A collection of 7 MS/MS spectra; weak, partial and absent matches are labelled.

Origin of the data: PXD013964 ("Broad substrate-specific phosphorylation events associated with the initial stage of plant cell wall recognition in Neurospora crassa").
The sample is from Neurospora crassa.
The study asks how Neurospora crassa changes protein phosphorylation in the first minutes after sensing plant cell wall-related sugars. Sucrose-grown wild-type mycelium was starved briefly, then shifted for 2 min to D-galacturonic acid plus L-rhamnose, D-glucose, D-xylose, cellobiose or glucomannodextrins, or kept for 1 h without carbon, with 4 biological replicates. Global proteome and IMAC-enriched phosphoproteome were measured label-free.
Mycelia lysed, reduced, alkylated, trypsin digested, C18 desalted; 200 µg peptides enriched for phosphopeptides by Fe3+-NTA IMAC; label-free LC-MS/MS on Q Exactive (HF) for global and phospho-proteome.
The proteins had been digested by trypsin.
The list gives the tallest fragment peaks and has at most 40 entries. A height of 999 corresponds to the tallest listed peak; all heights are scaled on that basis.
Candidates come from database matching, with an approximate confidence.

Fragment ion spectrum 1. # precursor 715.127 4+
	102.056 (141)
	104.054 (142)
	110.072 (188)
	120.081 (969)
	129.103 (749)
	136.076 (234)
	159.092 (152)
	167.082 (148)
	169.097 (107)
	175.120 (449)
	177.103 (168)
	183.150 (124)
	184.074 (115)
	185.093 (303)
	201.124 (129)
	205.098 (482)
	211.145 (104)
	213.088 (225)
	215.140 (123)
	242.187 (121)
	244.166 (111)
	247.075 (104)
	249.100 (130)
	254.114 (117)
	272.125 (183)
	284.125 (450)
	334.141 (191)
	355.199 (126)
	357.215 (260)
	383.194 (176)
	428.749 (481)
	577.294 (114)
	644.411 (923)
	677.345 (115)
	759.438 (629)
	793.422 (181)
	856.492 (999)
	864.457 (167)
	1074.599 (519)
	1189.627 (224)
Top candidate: FGEPADVLSVHQHSISPSLPDGSVLIR (about even)
Annotation: 175.120 y1, 644.411 y6, 759.438 y7, 856.492 y8, 428.749 y8^2+, 205.098 b2, 334.141 b3, 177.103 a2, 167.082 int SP-18, 169.097 int PA, 183.150 int LP-28, 185.093 int SP, 201.124 int LS, 211.145 int LP, 213.088 int PD, 254.114 int SPS-18, 272.125 int SPS, 284.125 int GEP, 357.215 int GSVL, 383.194 int PADV, 102.056 imm. E, 110.072 imm. H, 120.081 imm. F

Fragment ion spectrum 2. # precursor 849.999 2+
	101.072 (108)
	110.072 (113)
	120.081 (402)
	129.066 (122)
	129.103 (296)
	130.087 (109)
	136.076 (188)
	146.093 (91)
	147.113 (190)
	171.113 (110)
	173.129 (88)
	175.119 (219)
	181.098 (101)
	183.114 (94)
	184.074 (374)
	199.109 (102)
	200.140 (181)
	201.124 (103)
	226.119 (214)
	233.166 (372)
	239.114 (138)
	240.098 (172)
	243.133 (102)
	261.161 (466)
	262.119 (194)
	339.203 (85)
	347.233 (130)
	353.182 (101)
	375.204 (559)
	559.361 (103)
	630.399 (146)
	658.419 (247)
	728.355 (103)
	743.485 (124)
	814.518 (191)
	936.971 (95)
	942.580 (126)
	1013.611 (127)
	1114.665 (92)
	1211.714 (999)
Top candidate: LFNLPTAQAIAGTLIR (almost certain)
Annotation: 175.119 y1, 559.361 y5, 630.399 y6, 743.485 y7, 814.518 y8, 942.580 y9, 1013.611 y10, 1114.665 y11, 1211.714 y12, 261.161 b2, 375.204 b3, 233.166 a2, 129.066 int AG, 171.113 int PT-28, 181.098 int PT-18, 199.109 int PT, 262.119 int FN, 101.072 imm. Q, 120.081 imm. F

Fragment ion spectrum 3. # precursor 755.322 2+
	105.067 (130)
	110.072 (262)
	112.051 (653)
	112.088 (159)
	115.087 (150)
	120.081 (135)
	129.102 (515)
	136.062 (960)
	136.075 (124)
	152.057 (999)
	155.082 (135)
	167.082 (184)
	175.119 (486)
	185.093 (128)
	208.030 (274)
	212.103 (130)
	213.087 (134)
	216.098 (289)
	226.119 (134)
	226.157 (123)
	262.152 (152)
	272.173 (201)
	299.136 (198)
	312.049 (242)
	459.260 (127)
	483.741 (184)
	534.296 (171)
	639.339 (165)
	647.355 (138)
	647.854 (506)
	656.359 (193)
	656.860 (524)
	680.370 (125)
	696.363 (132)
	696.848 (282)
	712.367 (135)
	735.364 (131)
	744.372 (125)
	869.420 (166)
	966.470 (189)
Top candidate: QTS[Phospho]FPPDEAPGGAR (highly likely); QT[Phospho]SFPPDEAPGGAR (less likely)
Localization is not certain.
Annotation for the leading candidate: 175.119 y1, 869.420 y9, 966.470 y10, 483.741 y10^2+, 212.103 b2-18, 213.087 b2-17, 299.136 b3-98, 112.088 imm. R-17, 120.081 imm. F

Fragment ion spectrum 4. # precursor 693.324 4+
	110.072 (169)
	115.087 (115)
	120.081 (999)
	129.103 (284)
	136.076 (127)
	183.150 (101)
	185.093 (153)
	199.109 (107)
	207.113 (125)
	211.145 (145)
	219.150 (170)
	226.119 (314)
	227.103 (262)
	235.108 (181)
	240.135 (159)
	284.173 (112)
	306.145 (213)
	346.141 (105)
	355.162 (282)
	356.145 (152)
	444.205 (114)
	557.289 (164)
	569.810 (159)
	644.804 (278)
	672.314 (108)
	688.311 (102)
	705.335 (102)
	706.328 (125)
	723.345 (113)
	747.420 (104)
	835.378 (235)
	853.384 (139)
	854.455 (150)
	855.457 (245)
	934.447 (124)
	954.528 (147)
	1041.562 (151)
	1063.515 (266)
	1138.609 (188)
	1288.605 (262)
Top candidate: EKFGFNPEESFAVPQEVYDLC[Carbamidomethyl]HK (highly likely)
Annotation: 284.173 y2, 444.205 y3, 557.289 y4, 672.314 y5, 835.378 y6, 934.447 y7, 355.162 y8^3+, 1288.605 y10, 644.804 y10^2+, 723.345 b6, 129.103 y1-18, 240.135 b2-18, 705.335 b6-18, 706.328 b6-17, 199.109 int PE-28, 207.113 int SF-28, 226.119 int PQ, 227.103 int PE, 235.108 int SF, 306.145 int SFA, 356.145 int PEE, 110.072 imm. H, 120.081 imm. F, 136.076 imm. Y

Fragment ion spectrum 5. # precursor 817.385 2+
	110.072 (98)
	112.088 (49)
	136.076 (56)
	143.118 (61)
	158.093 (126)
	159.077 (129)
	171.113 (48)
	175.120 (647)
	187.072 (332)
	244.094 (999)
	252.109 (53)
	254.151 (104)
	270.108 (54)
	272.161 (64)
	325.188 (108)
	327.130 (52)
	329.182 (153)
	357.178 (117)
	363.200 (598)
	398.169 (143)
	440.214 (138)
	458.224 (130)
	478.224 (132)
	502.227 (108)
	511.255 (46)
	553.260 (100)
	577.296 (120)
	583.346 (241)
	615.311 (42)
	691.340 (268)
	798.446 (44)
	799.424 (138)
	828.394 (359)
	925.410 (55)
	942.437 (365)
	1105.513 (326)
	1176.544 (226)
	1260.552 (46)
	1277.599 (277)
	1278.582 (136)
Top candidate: DAGLTAYNHNVDTSR (almost certain)
Annotation: 175.120 y1, 363.200 y3, 478.224 y4, 577.296 y5, 691.340 y6, 828.394 y7, 942.437 y8, 1105.513 y9, 553.260 y9^2+, 1176.544 y10, 1277.599 y11, 187.072 b2, 244.094 b3, 357.178 b4, 458.224 b5, 158.093 y1-17, 1260.552 y11-17, 440.214 b5-18, 511.255 b6-18, 925.410 b9-18, 159.077 a2, 329.182 a4, 143.118 int GL-28, 171.113 int GL, 252.109 int NH, 254.151 int GLT-18, 272.161 int GLT, 110.072 imm. H, 112.088 imm. R-17, 136.076 imm. Y

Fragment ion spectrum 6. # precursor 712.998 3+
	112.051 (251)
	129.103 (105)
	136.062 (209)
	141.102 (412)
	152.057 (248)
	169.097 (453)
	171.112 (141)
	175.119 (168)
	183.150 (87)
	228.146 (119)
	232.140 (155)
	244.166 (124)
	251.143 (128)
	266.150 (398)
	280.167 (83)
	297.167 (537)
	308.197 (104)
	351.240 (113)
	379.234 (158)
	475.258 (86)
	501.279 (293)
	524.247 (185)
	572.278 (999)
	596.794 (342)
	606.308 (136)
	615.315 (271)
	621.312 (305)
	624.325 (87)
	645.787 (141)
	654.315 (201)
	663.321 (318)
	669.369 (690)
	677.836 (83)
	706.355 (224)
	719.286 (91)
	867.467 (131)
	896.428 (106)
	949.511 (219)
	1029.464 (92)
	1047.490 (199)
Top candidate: TSS[Phospho]PLSKTDSDAPTPAPAASR (less likely); TS[Phospho]SPLSKTDSDAPTPAPAASR (less likely); TSSPLSKTDS[Phospho]DAPTPAPAASR (less likely); TSSPLS[Phospho]KTDSDAPTPAPAASR (less likely)
Localization is not certain.
Annotation for the leading candidate: 175.119 y1, 501.279 y5, 251.143 y5^2+, 669.369 y7, 867.467 y9

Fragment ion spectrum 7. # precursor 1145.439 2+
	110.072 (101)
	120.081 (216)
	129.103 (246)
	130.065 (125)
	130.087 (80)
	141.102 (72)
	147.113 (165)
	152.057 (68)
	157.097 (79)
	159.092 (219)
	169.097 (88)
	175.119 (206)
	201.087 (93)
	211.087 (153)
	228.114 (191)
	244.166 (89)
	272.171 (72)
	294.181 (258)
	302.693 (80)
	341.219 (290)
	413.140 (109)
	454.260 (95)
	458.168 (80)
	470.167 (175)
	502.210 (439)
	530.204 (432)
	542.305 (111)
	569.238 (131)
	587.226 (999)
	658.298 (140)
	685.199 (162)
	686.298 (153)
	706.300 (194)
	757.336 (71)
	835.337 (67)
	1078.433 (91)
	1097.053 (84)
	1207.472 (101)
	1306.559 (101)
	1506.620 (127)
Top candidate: [Gln->pyro-Glu]-QYS[Phospho]WGVAEVENEEHC[Carbamidomethyl]DFK (almost certain)
Annotation: 147.113 y1, 294.181 y2, 569.238 y4, 706.300 y5, 835.337 y6, 1078.433 y8, 1207.472 y9, 1306.559 y10, 1506.620 y12, 685.199 b5, 129.103 y1-18, 130.087 y1-17, 530.204 b4-98, 587.226 b5-98, 686.298 b6-98, 757.336 b7-98, 157.097 int GV, 201.087 int AE, 110.072 imm. H, 120.081 imm. F, 159.092 imm. W